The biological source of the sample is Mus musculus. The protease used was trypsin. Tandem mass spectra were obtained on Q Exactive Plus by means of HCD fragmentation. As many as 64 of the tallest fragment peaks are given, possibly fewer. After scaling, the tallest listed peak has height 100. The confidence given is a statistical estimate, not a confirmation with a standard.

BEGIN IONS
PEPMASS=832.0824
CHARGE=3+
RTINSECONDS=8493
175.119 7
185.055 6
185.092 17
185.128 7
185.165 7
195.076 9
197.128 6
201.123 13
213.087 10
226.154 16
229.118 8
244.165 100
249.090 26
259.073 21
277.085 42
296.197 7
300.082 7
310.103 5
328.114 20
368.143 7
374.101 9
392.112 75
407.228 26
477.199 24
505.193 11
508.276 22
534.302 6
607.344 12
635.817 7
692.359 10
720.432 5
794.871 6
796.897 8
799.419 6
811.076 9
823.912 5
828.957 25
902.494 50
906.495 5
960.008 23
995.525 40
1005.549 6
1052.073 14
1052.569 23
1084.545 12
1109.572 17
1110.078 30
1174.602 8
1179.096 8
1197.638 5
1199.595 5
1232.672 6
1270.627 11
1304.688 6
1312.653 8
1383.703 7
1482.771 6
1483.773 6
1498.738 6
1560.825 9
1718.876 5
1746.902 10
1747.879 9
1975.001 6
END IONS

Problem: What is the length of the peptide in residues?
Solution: 21 residues.

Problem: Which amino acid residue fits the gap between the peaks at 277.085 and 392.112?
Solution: The step is 115.027; aspartate (D) has residue mass 115.027 and matches it.

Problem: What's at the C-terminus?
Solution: Lysine, i.e. K.

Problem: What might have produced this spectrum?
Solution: M(+15.99)EDIADFPVRPSDVWIVTYPK
Estimated probability: 99%

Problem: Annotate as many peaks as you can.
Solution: int(PS) 185.092, int(IA) 185.128, int(PV) 197.128, int(VT) 201.123, b2-CH4SO 213.087, y2-H2O 226.154, int(DI) 229.118, y2 244.165, a2 249.090, b2-H2O 259.073, b2 277.085, b3-CH4SO 328.114, b3-H2O 374.101, b3 392.112, y3 407.228, a4 477.199, b4 505.193, y4 508.276, y5 607.344, y6 720.432, b14²⁺ 794.871, y14²⁺ 828.957, y15²⁺ 902.494, y16²⁺ 960.008, y17²⁺ 995.525, y18²⁺ 1052.073, y18²⁺ isotope 1052.569, y19²⁺ 1109.572, y19²⁺ isotope 1110.078, y11 1304.688

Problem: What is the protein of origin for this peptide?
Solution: Sulfotransferase 4A1 (Sult4a1, P63046), residues 35 to 55.

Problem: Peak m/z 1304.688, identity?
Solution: m/z 1304.688 is y11: the last 11 residues (PSDVWIVTYPK), charge 1+.

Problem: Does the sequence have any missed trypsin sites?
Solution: Count: 0.

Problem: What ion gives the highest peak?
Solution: What appears at m/z 244.165 is y2, namely the last 2 residues (PK), charge 1+.